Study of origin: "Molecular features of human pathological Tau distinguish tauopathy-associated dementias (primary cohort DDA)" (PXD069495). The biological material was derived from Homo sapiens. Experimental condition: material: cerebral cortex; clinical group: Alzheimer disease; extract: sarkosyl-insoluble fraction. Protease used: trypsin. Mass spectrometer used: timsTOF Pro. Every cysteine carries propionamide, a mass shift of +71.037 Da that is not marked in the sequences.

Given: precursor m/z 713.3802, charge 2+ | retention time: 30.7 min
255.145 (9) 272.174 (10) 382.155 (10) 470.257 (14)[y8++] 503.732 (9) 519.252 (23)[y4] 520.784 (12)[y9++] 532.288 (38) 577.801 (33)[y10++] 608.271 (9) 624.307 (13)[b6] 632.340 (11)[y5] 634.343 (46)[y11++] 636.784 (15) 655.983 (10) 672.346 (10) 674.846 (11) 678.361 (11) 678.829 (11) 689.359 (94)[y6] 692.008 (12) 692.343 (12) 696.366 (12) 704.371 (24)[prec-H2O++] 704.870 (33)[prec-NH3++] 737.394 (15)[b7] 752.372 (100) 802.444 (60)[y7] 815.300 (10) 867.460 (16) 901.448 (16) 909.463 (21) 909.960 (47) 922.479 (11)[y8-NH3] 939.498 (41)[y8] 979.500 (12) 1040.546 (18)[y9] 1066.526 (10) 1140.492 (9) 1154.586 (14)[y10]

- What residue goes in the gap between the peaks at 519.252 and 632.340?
  The interval measures 113.088 and matches leucine or isoleucine (L/I), residue mass 113.084.

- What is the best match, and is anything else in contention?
  ASINTHLGIEQSR
Confidence in the match: near certain
Next best: none close

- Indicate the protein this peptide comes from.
  Casein kinase I isoform delta (CSNK1D, P48730), residues 180 to 192 (other genes whose proteins hold it: 1).

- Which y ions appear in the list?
  y4, y5, y6, y7, y8, y9, y10 and y11.